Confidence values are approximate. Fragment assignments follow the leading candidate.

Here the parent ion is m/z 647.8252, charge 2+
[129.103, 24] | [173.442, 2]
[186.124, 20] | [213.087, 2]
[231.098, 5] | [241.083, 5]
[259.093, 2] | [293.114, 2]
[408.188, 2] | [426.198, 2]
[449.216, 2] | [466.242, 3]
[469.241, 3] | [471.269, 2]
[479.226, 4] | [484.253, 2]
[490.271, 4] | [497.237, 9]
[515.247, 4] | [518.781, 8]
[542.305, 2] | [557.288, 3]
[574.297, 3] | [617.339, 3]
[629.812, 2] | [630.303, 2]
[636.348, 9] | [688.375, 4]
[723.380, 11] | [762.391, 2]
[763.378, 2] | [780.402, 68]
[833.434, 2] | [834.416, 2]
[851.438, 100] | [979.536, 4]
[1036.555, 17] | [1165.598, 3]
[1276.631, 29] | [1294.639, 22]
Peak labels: y3 466.242, y5 636.348, y6 723.380, y7 780.402, y8 851.438, y9 979.536, y9++ 490.271, y10 1036.555, y10++ 518.781, y11 1165.598, b2 259.093, b5 515.247, b11++ 557.288, y2-NH3 293.114, y3-NH3 449.216, y7-H2O 762.391, y7-NH3 763.378, y8-H2O 833.434, y8-NH3 834.416, y11-H2O++ 574.297, b2-H2O 241.083, b4-H2O 426.198, b5-H2O 497.237, b10-H2O++ 484.253, a2 231.098, precursor 1294.639, internal GK 186.124
Shortlist:
#1 EEGKAGSGLRQY 99%
Formula: C54H87N17O20; Theoretical neutral mass: 1293.6313 Da; Precursor mass error: +3.5 ppm; Share of listed intensity explained: 80%; Bonds covered: 9 of 11; From protein: 26S proteasome regulatory subunit 8 (PSMC5, P62195); Organism: Homo sapiens; Measured neutral mass: 1293.636 Da; Order not shown by the fragments: G8-L9, R10-Q11

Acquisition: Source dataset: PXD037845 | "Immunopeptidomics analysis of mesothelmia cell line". The sample is from Homo sapiens. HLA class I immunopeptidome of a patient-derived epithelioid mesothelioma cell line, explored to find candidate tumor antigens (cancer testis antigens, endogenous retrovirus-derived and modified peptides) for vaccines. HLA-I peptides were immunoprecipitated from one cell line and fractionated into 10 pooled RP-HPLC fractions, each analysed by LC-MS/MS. The peptides went into the measurement without being digested by a protease. Instrument: Orbitrap Fusion.